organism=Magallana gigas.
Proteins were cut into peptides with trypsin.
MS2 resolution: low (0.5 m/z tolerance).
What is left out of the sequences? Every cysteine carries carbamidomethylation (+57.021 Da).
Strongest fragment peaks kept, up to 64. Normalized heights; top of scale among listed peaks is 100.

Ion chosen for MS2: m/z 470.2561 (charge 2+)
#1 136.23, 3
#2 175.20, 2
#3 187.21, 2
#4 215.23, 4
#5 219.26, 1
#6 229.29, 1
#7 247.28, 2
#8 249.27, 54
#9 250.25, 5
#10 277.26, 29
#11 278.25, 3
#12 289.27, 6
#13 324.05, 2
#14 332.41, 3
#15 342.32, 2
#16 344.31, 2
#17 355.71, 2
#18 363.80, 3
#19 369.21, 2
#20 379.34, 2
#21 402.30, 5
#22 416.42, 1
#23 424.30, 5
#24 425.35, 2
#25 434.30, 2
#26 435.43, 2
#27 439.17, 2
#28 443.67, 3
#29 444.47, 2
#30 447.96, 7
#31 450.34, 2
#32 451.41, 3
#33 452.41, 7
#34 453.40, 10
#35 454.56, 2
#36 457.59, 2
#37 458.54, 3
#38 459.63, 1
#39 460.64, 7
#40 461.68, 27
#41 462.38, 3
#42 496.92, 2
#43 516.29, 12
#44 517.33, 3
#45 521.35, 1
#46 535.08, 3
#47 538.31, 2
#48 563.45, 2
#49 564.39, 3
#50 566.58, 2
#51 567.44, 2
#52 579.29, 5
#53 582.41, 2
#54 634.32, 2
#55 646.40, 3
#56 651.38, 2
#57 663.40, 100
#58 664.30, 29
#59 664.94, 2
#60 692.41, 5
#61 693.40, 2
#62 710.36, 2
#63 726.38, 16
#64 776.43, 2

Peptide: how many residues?
7 residues.

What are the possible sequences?
1. YIFNLNR (99%)

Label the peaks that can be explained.
* 249.27 = a2
* 277.26 = b2
* 289.27 = y2
* 402.30 = y3
* 424.30 = b3
* 516.29 = y4
* 517.33 = y4 isotope
* 538.31 = b4
* 634.32 = b5-17
* 646.40 = y5-17
* 651.38 = b5
* 663.40 = y5
* 664.30 = y5 isotope

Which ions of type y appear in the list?
y2, y3, y4 and y5.